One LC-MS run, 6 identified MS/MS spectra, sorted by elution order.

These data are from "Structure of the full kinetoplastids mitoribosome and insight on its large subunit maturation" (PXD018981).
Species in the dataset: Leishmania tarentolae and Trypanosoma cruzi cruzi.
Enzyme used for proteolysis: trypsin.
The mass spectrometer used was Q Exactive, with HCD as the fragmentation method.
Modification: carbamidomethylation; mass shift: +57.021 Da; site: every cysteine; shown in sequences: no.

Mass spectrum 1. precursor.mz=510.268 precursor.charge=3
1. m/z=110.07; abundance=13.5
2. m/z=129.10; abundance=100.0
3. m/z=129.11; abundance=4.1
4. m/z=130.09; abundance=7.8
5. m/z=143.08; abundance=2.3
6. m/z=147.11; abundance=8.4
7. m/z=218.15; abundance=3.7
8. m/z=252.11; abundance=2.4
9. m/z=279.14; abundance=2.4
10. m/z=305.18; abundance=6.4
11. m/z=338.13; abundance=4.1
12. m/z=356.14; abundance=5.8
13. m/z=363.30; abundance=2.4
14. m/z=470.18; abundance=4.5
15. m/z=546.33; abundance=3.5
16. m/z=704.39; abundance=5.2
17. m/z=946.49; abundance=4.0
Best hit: VKSMHNQGTLQSAK (90%)
Molecular formula: C63H109N21O21S | Order taken from the database: V1-H5, N6-Q7, G8-T9, L10-Q11
Fragment ions: 110.07 -> imm H, 129.10 -> y1-H2O, 130.09 -> y1-NH3, 147.11 -> y1, 218.15 -> y2, 305.18 -> y3, 338.13 -> int SMH-H2O, 356.14 -> int SMH, 470.18 -> int SMHN, 546.33 -> y5, 704.39 -> y7, 946.49 -> y9

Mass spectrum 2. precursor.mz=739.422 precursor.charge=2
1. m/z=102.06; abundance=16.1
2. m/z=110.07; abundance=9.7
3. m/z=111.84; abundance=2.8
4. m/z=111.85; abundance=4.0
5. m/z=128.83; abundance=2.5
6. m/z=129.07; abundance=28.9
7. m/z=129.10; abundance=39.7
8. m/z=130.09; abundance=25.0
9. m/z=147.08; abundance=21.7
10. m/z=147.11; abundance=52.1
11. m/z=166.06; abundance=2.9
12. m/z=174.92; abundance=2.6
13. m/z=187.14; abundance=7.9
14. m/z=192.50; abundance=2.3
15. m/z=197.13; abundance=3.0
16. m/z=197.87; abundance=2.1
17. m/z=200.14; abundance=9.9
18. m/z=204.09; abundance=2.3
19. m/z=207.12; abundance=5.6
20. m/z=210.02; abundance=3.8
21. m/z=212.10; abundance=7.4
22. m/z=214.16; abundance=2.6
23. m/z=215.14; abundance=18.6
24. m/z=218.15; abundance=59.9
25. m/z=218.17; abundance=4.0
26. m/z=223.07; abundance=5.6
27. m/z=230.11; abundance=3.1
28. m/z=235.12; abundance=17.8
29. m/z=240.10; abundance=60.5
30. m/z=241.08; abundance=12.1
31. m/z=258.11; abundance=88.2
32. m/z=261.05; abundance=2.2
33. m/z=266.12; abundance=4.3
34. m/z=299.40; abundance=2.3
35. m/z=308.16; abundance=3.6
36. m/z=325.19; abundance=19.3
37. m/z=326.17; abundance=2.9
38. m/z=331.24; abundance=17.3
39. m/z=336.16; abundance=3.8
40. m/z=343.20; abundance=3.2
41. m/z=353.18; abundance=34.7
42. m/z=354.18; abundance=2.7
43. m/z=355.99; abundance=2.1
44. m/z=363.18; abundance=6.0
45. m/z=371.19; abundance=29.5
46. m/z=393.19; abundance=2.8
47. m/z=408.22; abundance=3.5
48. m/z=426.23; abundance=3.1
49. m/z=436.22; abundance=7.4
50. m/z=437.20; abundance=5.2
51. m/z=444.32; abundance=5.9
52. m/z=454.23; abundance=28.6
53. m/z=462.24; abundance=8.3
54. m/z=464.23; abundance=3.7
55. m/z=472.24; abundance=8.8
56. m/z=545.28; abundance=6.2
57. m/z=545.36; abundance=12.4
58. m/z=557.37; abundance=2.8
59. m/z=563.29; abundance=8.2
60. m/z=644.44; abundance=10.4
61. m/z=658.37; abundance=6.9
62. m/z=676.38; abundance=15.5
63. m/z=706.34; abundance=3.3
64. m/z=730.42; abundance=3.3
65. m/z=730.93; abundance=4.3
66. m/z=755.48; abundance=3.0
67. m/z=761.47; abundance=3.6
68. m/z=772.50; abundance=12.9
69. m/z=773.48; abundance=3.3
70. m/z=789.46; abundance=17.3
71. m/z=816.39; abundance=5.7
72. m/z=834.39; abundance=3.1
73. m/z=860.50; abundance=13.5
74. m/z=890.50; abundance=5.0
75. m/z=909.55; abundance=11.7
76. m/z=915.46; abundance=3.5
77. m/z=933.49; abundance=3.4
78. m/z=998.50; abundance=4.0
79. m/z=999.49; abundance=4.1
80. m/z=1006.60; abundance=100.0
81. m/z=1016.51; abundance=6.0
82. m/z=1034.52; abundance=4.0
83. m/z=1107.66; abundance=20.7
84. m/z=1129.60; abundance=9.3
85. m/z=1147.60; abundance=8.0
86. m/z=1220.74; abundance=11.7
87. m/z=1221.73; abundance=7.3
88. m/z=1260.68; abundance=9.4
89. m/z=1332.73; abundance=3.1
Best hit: EQLTPHQVTLLAK (99%)
Molecular formula: C66H112N18O20 | Order taken from the database: E1-Q2
Fragment ions: 102.06 -> a1, 110.07 -> imm H, 129.10 -> y1-H2O, 130.09 -> y1-NH3, 147.11 -> y1, 187.14 -> int LT-CO, 197.13 -> int LT-H2O, 200.14 -> y2-H2O, 207.12 -> int PH-CO, 215.14 -> int LT, 218.15 -> y2, 230.11 -> a2, 235.12 -> int PH, 240.10 -> b2-H2O, 241.08 -> b2-NH3, 258.11 -> b2, 266.12 -> int HQ, 331.24 -> y3, 343.20 -> a3, 353.18 -> b3-H2O, 363.18 -> int PHQ, 371.19 -> b3, 444.32 -> y4, 454.23 -> b4-H2O, 462.24 -> int PHQV, 464.23 -> int TPHQ, 472.24 -> b4, 545.36 -> y5, 563.29 -> int PHQVT, 644.44 -> y6, 676.38 -> int PHQVTL, 706.34 -> b6, 730.42 -> parent-H2O++, 730.93 -> parent-H2O++ M+1, 755.48 -> y7-NH3, 772.50 -> y7, 816.39 -> b7-H2O, 909.55 -> y8, 915.46 -> b8-H2O, 933.49 -> b8, 1006.60 -> y9, 1016.51 -> b9-H2O, 1034.52 -> b9, 1107.66 -> y10, 1129.60 -> b10-H2O, 1147.60 -> b10, 1220.74 -> y11, 1260.68 -> b11

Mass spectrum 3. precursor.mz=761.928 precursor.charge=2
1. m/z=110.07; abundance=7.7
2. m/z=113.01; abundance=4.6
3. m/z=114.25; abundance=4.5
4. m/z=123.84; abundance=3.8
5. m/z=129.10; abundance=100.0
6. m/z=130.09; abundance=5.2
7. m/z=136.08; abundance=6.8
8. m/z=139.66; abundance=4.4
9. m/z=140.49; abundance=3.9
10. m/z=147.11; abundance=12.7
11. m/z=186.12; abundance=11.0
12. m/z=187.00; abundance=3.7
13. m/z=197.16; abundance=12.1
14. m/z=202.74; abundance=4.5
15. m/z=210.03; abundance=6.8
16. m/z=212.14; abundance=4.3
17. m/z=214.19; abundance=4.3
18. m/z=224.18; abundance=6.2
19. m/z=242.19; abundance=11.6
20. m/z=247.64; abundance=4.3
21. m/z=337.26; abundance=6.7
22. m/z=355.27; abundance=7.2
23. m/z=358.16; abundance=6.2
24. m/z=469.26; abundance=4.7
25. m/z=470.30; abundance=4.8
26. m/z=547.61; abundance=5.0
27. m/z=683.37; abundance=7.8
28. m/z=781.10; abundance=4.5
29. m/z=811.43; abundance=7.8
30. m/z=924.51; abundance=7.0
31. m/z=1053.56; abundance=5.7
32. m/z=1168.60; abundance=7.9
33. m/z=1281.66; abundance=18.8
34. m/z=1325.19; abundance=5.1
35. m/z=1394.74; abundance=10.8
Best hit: KLLDELQSTYGKK (99%)
Molecular formula: C68H115N17O22 | Order taken from the database: S8-K12
Fragment ions: 129.10 -> y1-H2O, 130.09 -> y1-NH3, 136.08 -> imm Y, 147.11 -> y1, 214.19 -> a2, 224.18 -> b2-H2O, 242.19 -> b2, 337.26 -> b3-H2O, 355.27 -> b3, 358.16 -> int LDE, 470.30 -> b4, 683.37 -> y6, 811.43 -> y7, 924.51 -> y8, 1053.56 -> y9, 1168.60 -> y10, 1281.66 -> y11, 1394.74 -> y12

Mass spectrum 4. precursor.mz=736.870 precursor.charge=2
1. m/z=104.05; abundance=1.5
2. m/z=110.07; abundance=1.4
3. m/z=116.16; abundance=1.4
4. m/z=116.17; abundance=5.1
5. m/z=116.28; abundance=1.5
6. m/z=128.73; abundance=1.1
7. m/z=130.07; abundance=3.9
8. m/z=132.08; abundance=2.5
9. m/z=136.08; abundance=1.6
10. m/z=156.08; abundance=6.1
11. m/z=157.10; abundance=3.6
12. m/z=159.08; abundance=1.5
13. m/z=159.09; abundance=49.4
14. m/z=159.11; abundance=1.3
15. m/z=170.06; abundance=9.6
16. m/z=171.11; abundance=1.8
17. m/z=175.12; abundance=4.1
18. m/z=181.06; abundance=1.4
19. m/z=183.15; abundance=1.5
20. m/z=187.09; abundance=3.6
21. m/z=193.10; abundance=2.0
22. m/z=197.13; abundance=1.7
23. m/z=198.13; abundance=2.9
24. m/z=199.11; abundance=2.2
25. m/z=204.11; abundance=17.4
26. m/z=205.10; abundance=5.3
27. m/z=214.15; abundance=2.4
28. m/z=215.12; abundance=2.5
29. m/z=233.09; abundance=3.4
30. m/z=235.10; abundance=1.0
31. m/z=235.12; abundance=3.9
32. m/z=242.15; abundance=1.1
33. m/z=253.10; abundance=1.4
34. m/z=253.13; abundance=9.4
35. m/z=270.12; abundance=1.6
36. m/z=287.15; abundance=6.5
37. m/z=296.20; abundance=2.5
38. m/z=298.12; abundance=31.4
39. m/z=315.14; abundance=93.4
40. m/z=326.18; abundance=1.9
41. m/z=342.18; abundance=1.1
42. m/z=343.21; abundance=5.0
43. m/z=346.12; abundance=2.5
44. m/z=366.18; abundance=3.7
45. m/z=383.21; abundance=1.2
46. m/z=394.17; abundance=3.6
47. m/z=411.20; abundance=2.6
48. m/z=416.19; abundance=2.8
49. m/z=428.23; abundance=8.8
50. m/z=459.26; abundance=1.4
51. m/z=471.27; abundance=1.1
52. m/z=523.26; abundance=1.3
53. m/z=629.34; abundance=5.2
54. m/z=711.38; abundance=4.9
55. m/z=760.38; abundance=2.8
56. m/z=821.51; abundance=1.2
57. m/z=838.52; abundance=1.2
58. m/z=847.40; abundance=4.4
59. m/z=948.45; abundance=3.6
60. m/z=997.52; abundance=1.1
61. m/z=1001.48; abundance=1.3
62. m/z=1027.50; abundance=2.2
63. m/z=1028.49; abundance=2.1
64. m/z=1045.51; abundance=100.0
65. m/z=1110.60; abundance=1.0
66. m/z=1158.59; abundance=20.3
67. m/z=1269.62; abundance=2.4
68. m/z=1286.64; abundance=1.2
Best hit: WQIPTSMGTQPAR (99%)
Molecular formula: C64H101N19O19S | Order taken from the database: G8-T9, P11-A12
Fragment ions: 104.05 -> imm M, 159.09 -> imm W, 171.11 -> int PT-CO, 175.12 -> y1, 199.11 -> int PT, 214.15 -> int QI-CO, 242.15 -> int QI, 287.15 -> a2, 298.12 -> b2-NH3, 315.14 -> b2, 326.18 -> y3-NH3, 343.21 -> y3, 411.20 -> b3-NH3, 428.23 -> b3, 471.27 -> y4, 523.26 -> y10++, 629.34 -> y6, 760.38 -> y7, 847.40 -> y8, 948.45 -> y9, 1027.50 -> y10-H2O, 1028.49 -> y10-NH3, 1045.51 -> y10, 1158.59 -> y11, 1269.62 -> y12-NH3, 1286.64 -> y12

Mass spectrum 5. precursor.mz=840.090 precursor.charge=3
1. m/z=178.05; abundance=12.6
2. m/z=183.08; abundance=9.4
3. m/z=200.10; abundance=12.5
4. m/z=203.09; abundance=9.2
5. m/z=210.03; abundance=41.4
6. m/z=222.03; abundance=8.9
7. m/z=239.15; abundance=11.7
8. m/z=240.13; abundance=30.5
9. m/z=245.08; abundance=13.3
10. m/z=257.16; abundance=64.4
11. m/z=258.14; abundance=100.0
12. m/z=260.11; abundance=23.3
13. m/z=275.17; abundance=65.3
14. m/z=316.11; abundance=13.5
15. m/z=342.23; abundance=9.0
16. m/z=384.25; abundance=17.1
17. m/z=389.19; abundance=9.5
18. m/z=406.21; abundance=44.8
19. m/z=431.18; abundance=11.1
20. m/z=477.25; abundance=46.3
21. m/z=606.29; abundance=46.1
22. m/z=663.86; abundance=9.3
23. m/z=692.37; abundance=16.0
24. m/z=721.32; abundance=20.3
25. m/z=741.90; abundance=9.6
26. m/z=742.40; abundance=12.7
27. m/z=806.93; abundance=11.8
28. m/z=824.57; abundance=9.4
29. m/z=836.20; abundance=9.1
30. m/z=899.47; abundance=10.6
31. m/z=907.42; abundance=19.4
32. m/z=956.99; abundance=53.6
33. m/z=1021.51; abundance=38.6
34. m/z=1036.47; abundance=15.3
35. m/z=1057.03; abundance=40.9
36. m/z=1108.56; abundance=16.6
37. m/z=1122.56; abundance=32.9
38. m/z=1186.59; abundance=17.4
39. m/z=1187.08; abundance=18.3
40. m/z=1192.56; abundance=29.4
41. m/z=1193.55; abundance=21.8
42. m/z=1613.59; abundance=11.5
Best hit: ARRPPMGAGFATLGVESVDEAMQK (90%)
Molecular formula: C107H176N32O34S2 | Order taken from the database: A1-R3, P4-L13, S17-V18
Fragment ions: 203.09 -> int AM, 245.08 -> int DE, 257.16 -> y2-H2O, 258.14 -> y2-NH3, 260.11 -> int MQ, 275.17 -> y2, 316.11 -> int DEA, 384.25 -> b3, 389.19 -> y3-NH3, 406.21 -> y3, 431.18 -> int ESVD, 477.25 -> y4, 606.29 -> y5, 663.86 -> b13++, 692.37 -> b14++, 721.32 -> y6, 741.90 -> b15++, 742.40 -> b15++ M+1, 899.47 -> b18++, 907.42 -> y8, 956.99 -> b19++, 1021.51 -> b20++, 1036.47 -> y9, 1057.03 -> b21++, 1122.56 -> b22++, 1186.59 -> b23++, 1192.56 -> y11

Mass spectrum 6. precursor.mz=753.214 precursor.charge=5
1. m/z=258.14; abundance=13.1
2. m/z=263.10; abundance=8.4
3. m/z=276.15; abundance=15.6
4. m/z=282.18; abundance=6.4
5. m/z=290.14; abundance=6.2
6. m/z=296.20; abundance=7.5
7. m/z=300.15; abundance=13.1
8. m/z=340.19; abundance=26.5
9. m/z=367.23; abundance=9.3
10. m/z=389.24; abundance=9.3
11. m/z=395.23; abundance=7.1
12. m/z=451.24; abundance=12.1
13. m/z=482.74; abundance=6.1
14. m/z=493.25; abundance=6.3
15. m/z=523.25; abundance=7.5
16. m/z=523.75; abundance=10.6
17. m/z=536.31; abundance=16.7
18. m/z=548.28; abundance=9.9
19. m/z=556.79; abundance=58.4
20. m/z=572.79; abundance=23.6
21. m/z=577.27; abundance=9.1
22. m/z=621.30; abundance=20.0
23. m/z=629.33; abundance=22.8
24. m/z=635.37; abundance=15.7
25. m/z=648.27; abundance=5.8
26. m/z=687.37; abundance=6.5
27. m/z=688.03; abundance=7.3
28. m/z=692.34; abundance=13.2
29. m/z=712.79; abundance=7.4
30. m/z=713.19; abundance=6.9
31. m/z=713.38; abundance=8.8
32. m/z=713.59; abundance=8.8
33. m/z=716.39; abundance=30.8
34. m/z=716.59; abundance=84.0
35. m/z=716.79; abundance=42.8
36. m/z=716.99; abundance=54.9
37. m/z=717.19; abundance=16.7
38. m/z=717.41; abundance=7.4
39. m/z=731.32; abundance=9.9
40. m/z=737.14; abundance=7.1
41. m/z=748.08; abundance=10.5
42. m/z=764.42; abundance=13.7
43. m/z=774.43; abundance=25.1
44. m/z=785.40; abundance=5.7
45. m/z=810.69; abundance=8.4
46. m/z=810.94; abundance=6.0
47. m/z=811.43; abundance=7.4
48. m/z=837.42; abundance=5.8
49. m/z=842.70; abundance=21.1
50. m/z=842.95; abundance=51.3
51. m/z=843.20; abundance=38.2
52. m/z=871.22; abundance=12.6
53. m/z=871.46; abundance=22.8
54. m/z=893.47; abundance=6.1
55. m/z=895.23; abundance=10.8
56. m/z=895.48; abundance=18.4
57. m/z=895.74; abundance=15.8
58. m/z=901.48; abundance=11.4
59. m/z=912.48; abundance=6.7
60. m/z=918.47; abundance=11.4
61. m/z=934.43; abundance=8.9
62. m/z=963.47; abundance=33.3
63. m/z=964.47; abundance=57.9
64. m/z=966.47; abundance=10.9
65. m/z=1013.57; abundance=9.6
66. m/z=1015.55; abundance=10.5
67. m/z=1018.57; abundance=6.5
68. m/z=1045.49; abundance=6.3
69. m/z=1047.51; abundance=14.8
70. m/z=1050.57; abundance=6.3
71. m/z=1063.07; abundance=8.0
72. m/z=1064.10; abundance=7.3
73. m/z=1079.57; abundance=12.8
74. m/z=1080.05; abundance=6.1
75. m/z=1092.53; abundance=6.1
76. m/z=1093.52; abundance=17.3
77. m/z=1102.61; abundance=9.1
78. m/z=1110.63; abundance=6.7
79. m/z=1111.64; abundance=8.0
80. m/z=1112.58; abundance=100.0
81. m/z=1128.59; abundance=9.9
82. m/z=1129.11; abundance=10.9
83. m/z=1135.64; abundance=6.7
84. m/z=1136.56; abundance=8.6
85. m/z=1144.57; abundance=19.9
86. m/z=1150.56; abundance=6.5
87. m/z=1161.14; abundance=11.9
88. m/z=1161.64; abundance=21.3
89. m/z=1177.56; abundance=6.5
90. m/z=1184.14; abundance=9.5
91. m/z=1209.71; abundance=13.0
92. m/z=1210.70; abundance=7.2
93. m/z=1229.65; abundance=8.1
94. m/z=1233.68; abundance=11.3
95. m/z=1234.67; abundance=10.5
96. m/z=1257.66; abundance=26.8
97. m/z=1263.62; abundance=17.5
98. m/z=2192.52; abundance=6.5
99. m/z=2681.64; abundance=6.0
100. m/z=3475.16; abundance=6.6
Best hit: LAPIETSMRTEVLPVVIRPPTSYVPNHEVFLEK (90%)
Molecular formula: C172H277N43O49S | Order taken from the database: L1-P3, I4-L13, P14-V15, V16-V24, P25-N26, E32-K33
Fragment ions: 258.14 -> y2-H2O, 276.15 -> y2, 282.18 -> b3, 296.20 -> int PVV, 340.19 -> int PIE, 389.24 -> y3, 451.24 -> y7++, 536.31 -> y4, 548.28 -> y9-NH3++, 556.79 -> y9++, 577.27 -> int PNHEV, 635.37 -> y5, 764.42 -> y6, 774.43 -> y20+++, 810.94 -> b15-NH3++, 901.48 -> y7, 1063.07 -> y18++, 1112.58 -> y9, 1161.14 -> y20++, 1161.64 -> y20++ M+1